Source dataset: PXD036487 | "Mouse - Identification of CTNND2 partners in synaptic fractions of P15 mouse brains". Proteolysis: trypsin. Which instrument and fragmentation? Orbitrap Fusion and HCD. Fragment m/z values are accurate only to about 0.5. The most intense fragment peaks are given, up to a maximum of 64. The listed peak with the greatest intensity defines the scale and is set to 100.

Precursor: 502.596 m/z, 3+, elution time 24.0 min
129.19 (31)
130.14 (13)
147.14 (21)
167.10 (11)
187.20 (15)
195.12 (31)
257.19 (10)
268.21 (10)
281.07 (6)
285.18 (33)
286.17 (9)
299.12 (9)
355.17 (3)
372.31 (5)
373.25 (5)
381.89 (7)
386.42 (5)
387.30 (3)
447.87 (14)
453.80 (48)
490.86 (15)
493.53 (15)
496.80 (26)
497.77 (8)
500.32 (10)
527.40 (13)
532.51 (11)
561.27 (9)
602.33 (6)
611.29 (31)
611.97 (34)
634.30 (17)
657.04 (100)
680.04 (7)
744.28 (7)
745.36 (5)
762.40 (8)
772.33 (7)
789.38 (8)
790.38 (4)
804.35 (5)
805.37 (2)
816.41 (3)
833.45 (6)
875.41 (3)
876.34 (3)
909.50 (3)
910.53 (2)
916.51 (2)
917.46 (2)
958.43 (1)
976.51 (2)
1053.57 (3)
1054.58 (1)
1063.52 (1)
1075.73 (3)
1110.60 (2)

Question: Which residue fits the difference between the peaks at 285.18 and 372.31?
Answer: Observed difference: 87.13. Matching residue: serine (S). Residue mass: 87.03.

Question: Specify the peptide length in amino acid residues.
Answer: Residue count: 14.

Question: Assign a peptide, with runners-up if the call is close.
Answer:
1) FHSAGPFKDTATVK (confidence 0.99)

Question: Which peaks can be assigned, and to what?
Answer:
129.19: y1-H2O
147.14: y1
257.19: a2
285.18: b2
299.12: b6(2+)
372.31: b3
381.89: y7(2+)
453.80: y13(3+)
496.80: p-H2O(3+)
500.32: b5
532.51: y10(2+)
602.33: y12-H2O(2+)
611.29: y12(2+)
634.30: y6
680.04: y13(2+)
744.28: b7
762.40: y7
909.50: y8
910.53: y8+i
1063.52: y10

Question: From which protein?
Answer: Cadherin-12 (Cdh12, Q5RJH3), residues 359 to 372.

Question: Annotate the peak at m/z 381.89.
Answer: Peak m/z 381.89 -> y7(2+): the last 7 residues (KDTATVK), charge 2+.

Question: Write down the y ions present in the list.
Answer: y1, y6, y7, y8, y10, y12 and y13.

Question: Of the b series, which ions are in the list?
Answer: b2, b3, b5, b6 and b7.